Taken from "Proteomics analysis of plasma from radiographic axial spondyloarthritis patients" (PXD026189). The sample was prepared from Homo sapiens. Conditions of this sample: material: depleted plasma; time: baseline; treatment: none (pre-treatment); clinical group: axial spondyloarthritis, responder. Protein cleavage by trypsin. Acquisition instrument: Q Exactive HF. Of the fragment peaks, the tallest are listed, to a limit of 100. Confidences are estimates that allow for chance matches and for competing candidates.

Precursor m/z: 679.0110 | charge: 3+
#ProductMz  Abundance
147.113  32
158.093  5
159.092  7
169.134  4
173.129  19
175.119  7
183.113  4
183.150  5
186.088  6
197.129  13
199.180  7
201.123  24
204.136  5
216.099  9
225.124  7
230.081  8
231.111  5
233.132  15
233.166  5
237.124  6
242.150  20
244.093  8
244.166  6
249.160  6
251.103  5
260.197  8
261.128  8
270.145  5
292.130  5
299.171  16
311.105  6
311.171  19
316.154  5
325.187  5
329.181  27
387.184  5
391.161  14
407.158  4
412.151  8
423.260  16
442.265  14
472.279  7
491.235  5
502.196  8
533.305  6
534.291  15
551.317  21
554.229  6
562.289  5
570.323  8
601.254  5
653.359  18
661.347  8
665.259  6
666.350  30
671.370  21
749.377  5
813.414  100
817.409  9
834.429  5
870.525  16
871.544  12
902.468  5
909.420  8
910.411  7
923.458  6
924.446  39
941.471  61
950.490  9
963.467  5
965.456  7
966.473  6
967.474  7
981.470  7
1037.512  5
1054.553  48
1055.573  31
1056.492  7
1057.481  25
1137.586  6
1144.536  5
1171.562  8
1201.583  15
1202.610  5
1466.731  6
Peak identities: [(813.414, "y6"), (941.471, "y7"), (1054.553, "y8"), (924.446, "y7-NH3"), (147.113, "y1"), (666.350, "y5"), (329.181, "b3"), (201.123, "b2"), (551.317, "y4"), (671.370, "b6"), (242.150, "int. QL"), (173.129, "a2"), (311.171, "b3-H2O"), (653.359, "b6-H2O"), (423.260, "y3"), (233.132, "int. M(ox)I-CO"), (1201.583, "y9"), (534.291, "y4-NH3"), (391.161, "int. QFD"), (442.265, "b4"), (817.409, "b7-NH3"), (216.099, "int. SQ"), (261.128, "int. M(ox)I"), (260.197, "y2"), (412.151, "int. TYM(ox)"), (570.323, "b5"), (244.093, "int. DQ"), (981.470, "b8"), (311.105, "int. YM(ox)"), (923.458, "y7-H2O"), (1137.586, "y9-CH4SO"), (533.305, "y4-H2O"), (963.467, "b8-H2O"), (834.429, "b7"), (292.130, "int. QY"), (183.113, "b2-H2O"), (407.158, "int. DQY")]
Rank 1: LSQLQTYM(ox)IQFDQYIK (99%)
Modified residues: oxidation on M8 | Monoisotopic mass: 2034.0132 Da | Explained intensity: 65% | Bonds covered: 14 of 15 | Protein match: Apolipoprotein B-100 (APOB, P04114)